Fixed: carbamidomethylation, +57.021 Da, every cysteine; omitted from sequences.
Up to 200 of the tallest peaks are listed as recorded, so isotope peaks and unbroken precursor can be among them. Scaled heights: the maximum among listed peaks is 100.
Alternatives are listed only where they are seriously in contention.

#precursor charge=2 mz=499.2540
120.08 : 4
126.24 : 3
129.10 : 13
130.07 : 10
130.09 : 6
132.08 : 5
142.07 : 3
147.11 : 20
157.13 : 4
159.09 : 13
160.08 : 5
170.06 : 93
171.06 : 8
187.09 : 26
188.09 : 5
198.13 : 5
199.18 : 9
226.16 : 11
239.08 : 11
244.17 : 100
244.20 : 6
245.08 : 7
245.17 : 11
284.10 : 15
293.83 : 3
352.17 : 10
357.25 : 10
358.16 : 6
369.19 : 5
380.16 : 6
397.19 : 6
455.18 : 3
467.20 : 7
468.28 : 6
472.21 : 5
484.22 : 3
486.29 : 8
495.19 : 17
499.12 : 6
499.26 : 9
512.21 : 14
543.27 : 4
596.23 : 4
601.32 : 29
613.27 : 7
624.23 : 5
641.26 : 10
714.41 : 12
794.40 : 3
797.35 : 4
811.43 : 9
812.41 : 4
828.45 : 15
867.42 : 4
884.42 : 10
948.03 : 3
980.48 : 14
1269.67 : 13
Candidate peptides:
* WN[Ammonia-loss]LDELPK [75%]
* other [25%]
Measured neutral mass: 996.493 Da
Peak labels:
  129.10 y1-H2O
  130.09 y1-NH3
  147.11 y1
  159.09 imm. W
  226.16 y2-H2O
  244.17 y2
  245.08 internal-DE
  245.17 y2+i
  284.10 b2
  357.25 y3
  358.16 internal-LDE
  369.19 a3
  380.16 b3-NH3
  397.19 b3
  455.18 internal-N[Ammonia-loss]LDE
  468.28 y4-H2O
  484.22 a4
  486.29 y4
  495.19 b4-NH3
  499.26 p²⁺
  512.21 b4
  601.32 y5
  613.27 a5
  624.23 b5-NH3
  641.26 b5
  714.41 y6
  794.40 y7-NH3
  811.43 y7

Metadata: Sample species: Homo sapiens. Sample conditions: strain: HEK293T; material: cell lysate immunoprecipitate; genotype: overexpression of tagged ZMYND8, ubiquitin and SPOP. Enzyme: trypsin. Mass spectrometer: LTQ Orbitrap Elite. Peaks come from MaxQuant's processed lists, in which most multiply charged fragments are given as 1+.